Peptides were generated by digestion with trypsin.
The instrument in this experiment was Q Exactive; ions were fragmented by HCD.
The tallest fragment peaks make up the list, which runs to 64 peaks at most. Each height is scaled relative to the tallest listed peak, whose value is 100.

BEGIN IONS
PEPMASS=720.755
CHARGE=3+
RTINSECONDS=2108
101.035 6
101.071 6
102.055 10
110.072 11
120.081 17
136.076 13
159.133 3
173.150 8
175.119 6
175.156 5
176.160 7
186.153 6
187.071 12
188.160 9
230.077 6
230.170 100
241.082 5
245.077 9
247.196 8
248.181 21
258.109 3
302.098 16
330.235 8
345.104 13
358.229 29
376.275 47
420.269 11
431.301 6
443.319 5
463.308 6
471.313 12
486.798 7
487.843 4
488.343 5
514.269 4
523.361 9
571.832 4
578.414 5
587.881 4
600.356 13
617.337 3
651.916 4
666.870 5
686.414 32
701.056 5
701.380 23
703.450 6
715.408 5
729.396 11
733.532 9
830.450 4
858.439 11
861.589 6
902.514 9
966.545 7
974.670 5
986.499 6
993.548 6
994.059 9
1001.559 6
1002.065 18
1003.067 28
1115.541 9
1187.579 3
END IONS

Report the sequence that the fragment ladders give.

For precursor m/z 720.755 and charge 3+: neutral mass 2159.243 Da.

Here is the y series, read from the C-terminus and starting from water plus a proton (19.018):
y1 376.275: +357.257 = K(+229.16)
y2 733.532: +357.257 = K(+229.16)
y3 861.589: +128.057 = Q
y4 974.670: +113.081 = L/I
Between the last y ion and the whole peptide (MH+): 1185.58 = a stretch of undetermined residues

b ions, from the N-terminus, starting at a proton (1.007):
b1 358.229: +357.222 = Q with the terminal +229.16
b2 471.313: +113.084 = L/I
b3 600.356: +129.043 = E
b4 729.396: +129.040 = E
b5 858.439: +129.043 = E
b6 986.499: +128.060 = Q
b7 1115.541: +129.042 = a gap consistent with E

Given the precursor mass, the b ion at 1115.541 and the y ion at 974.670 break bonds that are 71.05 apart: A

So far the sequence reads (tmt)-QLEEEQ(129.042 Da)ALQK(tmt)K(tmt), with masses in place of the unread parts. Each L may be isoleucine.

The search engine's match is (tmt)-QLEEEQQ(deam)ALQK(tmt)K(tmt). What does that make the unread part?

129.042 = Q(deam) (calculated 129.043)
Whole peptide: calculated 2159.241 Da, measured 2159.243.

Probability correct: 0.98
Peak identities:
101.071  imm Q
102.055  imm E
230.170  intact tag
330.235  a1
358.229  b1
376.275  y1
431.301  y3++
443.319  a2
471.313  b2
487.843  y4++
488.343  y4++ isotope
523.361  y5++
587.881  y6++
600.356  b3
651.916  y7++
729.396  b4
733.532  y2
830.450  a5
858.439  b5
861.589  y3
974.670  y4
986.499  b6
1115.541  b7